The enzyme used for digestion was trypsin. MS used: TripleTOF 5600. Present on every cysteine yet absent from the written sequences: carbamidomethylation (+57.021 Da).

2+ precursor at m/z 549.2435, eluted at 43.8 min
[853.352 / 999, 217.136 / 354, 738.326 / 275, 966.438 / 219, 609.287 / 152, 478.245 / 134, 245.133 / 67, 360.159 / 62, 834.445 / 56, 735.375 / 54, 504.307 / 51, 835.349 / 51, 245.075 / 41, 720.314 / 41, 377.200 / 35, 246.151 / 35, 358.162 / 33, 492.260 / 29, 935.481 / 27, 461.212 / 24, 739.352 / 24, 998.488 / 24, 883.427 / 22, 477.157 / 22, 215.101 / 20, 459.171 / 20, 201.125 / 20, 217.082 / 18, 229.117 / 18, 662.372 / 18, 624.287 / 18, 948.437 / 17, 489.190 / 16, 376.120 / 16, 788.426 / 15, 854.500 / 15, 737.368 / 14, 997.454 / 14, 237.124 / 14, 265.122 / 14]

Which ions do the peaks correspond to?
y3	377.200
y4	478.245
y5	609.287
y6	738.326
y7	853.352
y8	966.438
b2	245.133
b3	360.159
y4-NH3	461.212
y6-H2O	720.314
y7-H2O	835.349
y8-H2O	948.437
a2	217.136
internal-LD-CO	201.125
internal-DE-CO	217.082
internal-LD	229.117
internal-DE	245.075
internal-LDE	358.162
internal-DEM	376.120

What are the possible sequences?
MLDEMTMAR [99%]

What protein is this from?
Keratin, type I cytoskeletal 13 (krt13, Q8JFQ6), residues 226 to 234; it is shared, with other genes numbering 15.

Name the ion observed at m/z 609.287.
At m/z 609.287: y5, corresponding to the last 5 residues (MTMAR), charge 1+.